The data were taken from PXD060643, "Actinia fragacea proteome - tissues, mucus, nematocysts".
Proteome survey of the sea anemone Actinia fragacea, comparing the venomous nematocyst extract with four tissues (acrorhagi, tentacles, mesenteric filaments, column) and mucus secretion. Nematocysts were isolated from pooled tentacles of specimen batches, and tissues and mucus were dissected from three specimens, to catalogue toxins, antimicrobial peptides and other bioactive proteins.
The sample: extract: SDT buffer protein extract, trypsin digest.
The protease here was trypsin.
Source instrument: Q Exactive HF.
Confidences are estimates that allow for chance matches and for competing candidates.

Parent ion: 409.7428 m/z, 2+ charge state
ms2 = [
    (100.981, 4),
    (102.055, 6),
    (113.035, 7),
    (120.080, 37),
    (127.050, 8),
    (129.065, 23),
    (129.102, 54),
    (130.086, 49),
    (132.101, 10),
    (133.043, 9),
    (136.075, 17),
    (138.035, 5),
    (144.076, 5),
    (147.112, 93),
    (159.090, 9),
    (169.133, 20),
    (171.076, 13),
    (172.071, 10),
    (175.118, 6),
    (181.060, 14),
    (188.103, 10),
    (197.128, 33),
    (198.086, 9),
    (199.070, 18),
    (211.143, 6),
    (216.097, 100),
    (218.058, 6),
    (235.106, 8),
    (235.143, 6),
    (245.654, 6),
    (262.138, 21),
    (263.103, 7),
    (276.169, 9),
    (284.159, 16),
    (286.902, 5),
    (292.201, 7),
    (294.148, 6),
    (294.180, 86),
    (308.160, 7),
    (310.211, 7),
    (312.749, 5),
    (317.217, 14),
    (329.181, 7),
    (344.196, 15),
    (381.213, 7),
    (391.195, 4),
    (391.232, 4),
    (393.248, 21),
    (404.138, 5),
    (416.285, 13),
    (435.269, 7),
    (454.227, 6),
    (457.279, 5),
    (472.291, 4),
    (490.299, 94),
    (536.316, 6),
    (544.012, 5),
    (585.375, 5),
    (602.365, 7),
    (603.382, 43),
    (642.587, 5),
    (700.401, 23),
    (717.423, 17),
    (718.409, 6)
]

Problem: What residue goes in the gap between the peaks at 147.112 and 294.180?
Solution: Here the gap is 147.068, a match for phenylalanine (F) with its residue mass of 147.068.

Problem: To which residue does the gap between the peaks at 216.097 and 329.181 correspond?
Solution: The residue matching the gap of 113.084 is leucine or isoleucine (L/I), residue mass 113.084.

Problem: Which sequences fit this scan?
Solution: TNLPVFK
Reliability: 0.99

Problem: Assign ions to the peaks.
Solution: 147.112 y1 +K; 294.180 y2 +F; 393.248 y3 +V; 490.299 y4 +P; 245.654 y4²⁺; 603.382 y5 +L; 717.423 y6 +N; 216.097 b2 +TN; 329.181 b3 +L; 129.102 y1-H2O; 130.086 y1-NH3; 276.169 y2-H2O; 472.291 y4-H2O; 700.401 y6-NH3; 198.086 b2-H2O; 199.070 b2-NH3; 188.103 a2; 169.133 PV-CO internal; 197.128 PV internal; 211.143 LP internal; 310.211 LPV internal; 344.196 PVF internal; 457.279 LPVF internal; 120.080 immonium F

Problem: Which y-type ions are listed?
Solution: y1, y2, y3, y4, y5 and y6.

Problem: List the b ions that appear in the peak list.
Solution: b2 and b3.

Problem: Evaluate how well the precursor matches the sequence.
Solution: The error is +1.5 ppm relative to the theoretical m/z of 409.7422.

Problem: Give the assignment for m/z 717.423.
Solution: Ion y6 is the peak at m/z 717.423: the last 6 residues (NLPVFK), charge 1+.